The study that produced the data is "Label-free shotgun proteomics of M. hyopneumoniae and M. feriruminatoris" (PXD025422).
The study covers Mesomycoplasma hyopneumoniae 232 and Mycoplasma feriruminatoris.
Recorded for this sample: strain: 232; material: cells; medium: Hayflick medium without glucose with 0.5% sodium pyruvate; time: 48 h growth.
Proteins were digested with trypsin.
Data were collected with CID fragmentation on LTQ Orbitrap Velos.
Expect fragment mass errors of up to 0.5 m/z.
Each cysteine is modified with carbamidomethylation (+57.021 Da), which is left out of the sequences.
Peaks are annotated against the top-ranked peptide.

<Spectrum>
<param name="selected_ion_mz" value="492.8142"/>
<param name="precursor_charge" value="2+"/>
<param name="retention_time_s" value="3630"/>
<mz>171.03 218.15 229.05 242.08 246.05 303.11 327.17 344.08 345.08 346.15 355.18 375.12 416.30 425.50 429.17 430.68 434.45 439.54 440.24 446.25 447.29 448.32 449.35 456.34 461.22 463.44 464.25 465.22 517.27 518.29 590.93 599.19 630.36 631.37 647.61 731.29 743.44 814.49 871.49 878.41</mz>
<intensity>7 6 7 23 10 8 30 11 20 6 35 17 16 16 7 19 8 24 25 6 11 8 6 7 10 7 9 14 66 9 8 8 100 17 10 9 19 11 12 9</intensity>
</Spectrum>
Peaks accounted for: 303.11 [y2 +QR], 416.30 [y3 +I], 517.27 [y4 +T], 630.36 [y5 +I], 743.44 [y6 +I], 814.49 [y7 +A], 871.49 [y8 +G], 171.03 [b2 +IG], 242.08 [b3 +A], 355.18 [b4 +I], 327.17 [a4], 440.24 [a5], 518.29 [y4+i], 631.37 [y5+i]
Match: IGAIITIQR [near certain]
Mods: none
Chemical formula: C44H81N13O12
Theoretical neutral mass: 983.6128 Da
Mass error: +1.1 ppm
Intensity explained: 58%
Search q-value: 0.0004
From protein: DAC domain-containing protein (mhp486, Q600G9)
Protein positions: 69-77
Taxon: Mesomycoplasma hyopneumoniae
Order not fixed by the main ion series: Q8-R9